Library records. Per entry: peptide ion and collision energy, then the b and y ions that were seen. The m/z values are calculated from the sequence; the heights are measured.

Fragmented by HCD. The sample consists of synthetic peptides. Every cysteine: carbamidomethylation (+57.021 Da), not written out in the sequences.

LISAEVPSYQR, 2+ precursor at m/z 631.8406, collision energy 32
BEGIN PEAKS
1036.51 : 1.000 = y9
650.33 : 0.994 = y5
227.18 : 0.295 = b2
749.39 : 0.289 = y6
878.44 : 0.214 = y7
949.47 : 0.151 = y8
314.21 : 0.088 = b3
514.29 : 0.050 = b5
325.67 : 0.049 = y5 2+
175.12 : 0.049 = y1
553.27 : 0.030 = y4
1149.59 : 0.021 = y10
385.24 : 0.019 = b4
303.18 : 0.013 = y2
613.36 : 0.013 = b6
466.24 : 0.011 = y3
375.20 : 0.005 = y6 2+
END PEAKS

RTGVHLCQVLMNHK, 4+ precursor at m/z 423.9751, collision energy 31
BEGIN PEAKS
476.74 : 1.000 = b8 2+
412.71 : 0.533 = b7 2+
529.26 : 0.453 = y4
642.34 : 0.298 = y5
276.16 : 0.251 = b5 2+
526.28 : 0.216 = b9 2+
551.30 : 0.214 = b5
284.17 : 0.195 = y2
332.70 : 0.181 = b6 2+
398.21 : 0.157 = y3
664.39 : 0.143 = b6
147.11 : 0.139 = y1
414.25 : 0.127 = b4
824.42 : 0.076 = b7
321.67 : 0.037 = y5 2+
265.13 : 0.030 = y4 2+
582.82 : 0.022 = b10 2+
741.41 : 0.022 = y6
315.18 : 0.021 = b3
952.48 : 0.021 = b8
318.16 : 0.013 = b8 3+
158.09 : 0.009 = b3 2+
516.26 : 0.009 = b13 3+
571.79 : 0.009 = y9 2+
END PEAKS

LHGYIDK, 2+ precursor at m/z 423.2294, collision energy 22
BEGIN PEAKS
366.69 : 1.000 = y6 2+
595.31 : 0.696 = y5
251.15 : 0.512 = b2
147.11 : 0.229 = y1
699.35 : 0.143 = b6
584.32 : 0.065 = b5
262.14 : 0.062 = y2
732.37 : 0.056 = y6
END PEAKS

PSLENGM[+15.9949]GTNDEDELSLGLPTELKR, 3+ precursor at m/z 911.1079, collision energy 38
BEGIN PEAKS
743.44 : 1.000 = y6
913.55 : 0.734 = y8
1113.66 : 0.409 = y10
175.12 : 0.337 = y1
1026.63 : 0.226 = y9
372.22 : 0.211 = y6 2+
185.09 : 0.175 = b2
427.22 : 0.167 = b4
856.53 : 0.137 = y7
416.30 : 0.135 = y3
646.39 : 0.133 = y5
298.18 : 0.104 = b3
1226.75 : 0.097 = y11
541.26 : 0.074 = b5
545.34 : 0.063 = y4
745.32 : 0.057 = b7
1132.46 : 0.052 = b11
303.21 : 0.051 = y2
1376.53 : 0.050 = b13
598.28 : 0.033 = b6
1505.57 : 0.031 = b14
1470.82 : 0.024 = y13
1355.79 : 0.023 = y12
1017.43 : 0.019 = b10
END PEAKS

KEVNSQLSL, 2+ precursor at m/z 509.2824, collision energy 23
BEGIN PEAKS
219.13 : 1.000 = y2
799.43 : 0.992 = b7
132.10 : 0.473 = y1
686.35 : 0.470 = b6
886.46 : 0.453 = b8
443.74 : 0.380 = b8 2+
332.22 : 0.158 = y3
400.22 : 0.131 = b7 2+
357.21 : 0.106 = b3
661.35 : 0.075 = y6
END PEAKS

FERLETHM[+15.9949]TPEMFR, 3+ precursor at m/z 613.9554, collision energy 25
BEGIN PEAKS
679.32 : 1.000 = y5
530.75 : 0.953 = b8 2+
581.27 : 0.835 = b9 2+
780.37 : 0.596 = y6
457.23 : 0.556 = b7 2+
583.26 : 0.431 = y9 2+
675.35 : 0.383 = b5
927.41 : 0.377 = y7
776.39 : 0.256 = b6
913.45 : 0.243 = b7
582.27 : 0.181 = y4
340.17 : 0.142 = y5 2+
175.12 : 0.132 = y1
390.69 : 0.086 = y6 2+
532.74 : 0.084 = y8 2+
453.23 : 0.071 = y3
694.32 : 0.062 = b11 2+
759.84 : 0.047 = b12 2+
END PEAKS

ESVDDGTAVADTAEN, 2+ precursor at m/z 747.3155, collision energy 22
BEGIN PEAKS
620.25 : 1.000 = y6
133.06 : 0.532 = y1
874.38 : 0.405 = b9
262.10 : 0.328 = y2
719.32 : 0.285 = y7
945.42 : 0.274 = b10
775.31 : 0.216 = b8
790.36 : 0.175 = y8
1361.57 : 0.144 = b14
333.14 : 0.122 = y3
1161.49 : 0.103 = b12
1232.53 : 0.098 = b13
603.23 : 0.095 = b6
704.27 : 0.092 = b7
434.19 : 0.091 = y4
1060.44 : 0.090 = b11
END PEAKS

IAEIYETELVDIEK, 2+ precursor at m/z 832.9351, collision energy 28
BEGIN PEAKS
314.17 : 1.000 = b3
1238.62 : 0.614 = y10
185.13 : 0.454 = b2
1075.55 : 0.308 = y9
946.51 : 0.270 = y8
504.27 : 0.223 = y4
427.26 : 0.184 = b4
1351.70 : 0.146 = y11
603.33 : 0.109 = y5
716.42 : 0.108 = y6
845.46 : 0.104 = y7
1480.74 : 0.080 = y12
276.16 : 0.072 = y2
389.24 : 0.060 = y3
590.32 : 0.050 = b5
1551.78 : 0.040 = y13
147.11 : 0.035 = y1
719.36 : 0.030 = b6
949.45 : 0.028 = b8
619.81 : 0.026 = y10 2+
1062.54 : 0.020 = b9
676.35 : 0.015 = y11 2+
820.41 : 0.012 = b7
740.87 : 0.011 = y12 2+
1161.60 : 0.010 = b10
776.39 : 0.007 = y13 2+
1276.63 : 0.006 = b11
538.28 : 0.006 = y9 2+
END PEAKS

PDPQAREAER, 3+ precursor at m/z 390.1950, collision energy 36
BEGIN PEAKS
478.75 : 1.000 = y8 2+
175.12 : 0.391 = y1
213.09 : 0.102 = b2
430.22 : 0.087 = y7 2+
375.20 : 0.080 = y3
504.24 : 0.078 = y4
366.19 : 0.071 = y6 2+
536.26 : 0.037 = y9 2+
304.16 : 0.016 = y2
731.38 : 0.011 = y6
330.67 : 0.011 = y5 2+
END PEAKS